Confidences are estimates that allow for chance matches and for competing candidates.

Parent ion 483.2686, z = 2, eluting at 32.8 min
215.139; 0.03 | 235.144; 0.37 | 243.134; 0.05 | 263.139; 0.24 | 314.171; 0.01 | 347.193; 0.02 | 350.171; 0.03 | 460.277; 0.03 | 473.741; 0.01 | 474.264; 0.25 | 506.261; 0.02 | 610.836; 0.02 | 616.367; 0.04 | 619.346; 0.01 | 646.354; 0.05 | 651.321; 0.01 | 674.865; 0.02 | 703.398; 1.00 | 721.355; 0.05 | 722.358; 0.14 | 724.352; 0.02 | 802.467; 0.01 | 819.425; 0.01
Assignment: YVSGVLAEK, confident, 99%
Mods: none
Theoretical neutral mass: 964.5229 Da
Bond coverage: 6 of 8
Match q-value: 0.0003
Residues the ladder does not order: G4-V5, A7-E8
Marked peaks: 703.40 y7, 235.14 a2, 474.26 prec-H2O^2+, 263.14 b2, 616.37 y6, 350.17 b3, 460.28 y4, 506.26 b5, 347.19 y3, 802.47 y8, 819.43 b8, 314.17 internal LAE, 619.35 b6

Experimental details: Sample species: Salmonella enterica subsp. enterica serovar Typhimurium str. LT2. Conditions of this sample: strain: LT2; treatment: DSSO cross-linker. The sample was digested using trypsin. Precursors were fragmented using CID; instrument: Orbitrap Fusion Lumos.